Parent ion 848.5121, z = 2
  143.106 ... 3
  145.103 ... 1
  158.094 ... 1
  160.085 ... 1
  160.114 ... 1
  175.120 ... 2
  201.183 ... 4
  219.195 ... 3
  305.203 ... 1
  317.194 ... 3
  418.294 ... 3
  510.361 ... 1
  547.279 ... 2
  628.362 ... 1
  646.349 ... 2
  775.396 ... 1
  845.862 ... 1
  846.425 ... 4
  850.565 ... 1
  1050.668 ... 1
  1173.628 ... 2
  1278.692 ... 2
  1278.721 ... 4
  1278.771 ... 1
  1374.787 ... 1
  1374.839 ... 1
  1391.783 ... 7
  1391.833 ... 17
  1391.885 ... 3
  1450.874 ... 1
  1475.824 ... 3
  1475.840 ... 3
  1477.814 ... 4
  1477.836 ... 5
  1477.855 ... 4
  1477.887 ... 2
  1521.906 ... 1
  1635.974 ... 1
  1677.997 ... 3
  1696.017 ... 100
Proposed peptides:
#1 [iTRAQ8plex]-LK[iTRAQ8plex]AEVTEAAR 0.90
Molecular formula: C60[13C]14H130N20[15N]2O22 | Error: -2.6 ppm | Intensity explained: 61% | Protein match: Plectin (Plec, Q9QXS1) | Residues whose order the peaks leave open: T6-E7
Assignments:
y1-NH3: 158.094
y1: 175.120
y3: 317.194
b1: 418.294
y5: 547.279
y6: 646.349
y7: 775.396
y8: 846.425
b4: 1050.668
y9: 1278.721
b8: 1450.874
b9: 1521.906
precursor: 1696.017

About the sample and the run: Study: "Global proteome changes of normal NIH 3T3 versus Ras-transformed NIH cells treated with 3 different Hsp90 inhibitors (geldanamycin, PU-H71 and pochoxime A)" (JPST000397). Organism(s): Mus musculus. Sample details: material: cultured fibroblast cells; time: 24 h treatment; medium: DMEM with 10% fetal bovine serum; mixed in run: normal NIH-3T3 and Ras-transformed NIH-3T3 cells treated with vehicle (DMSO), geldanamycin, PU-H71 or pochoxime A. Cleaved with trypsin. Mass spectrometer used: TripleTOF 5600.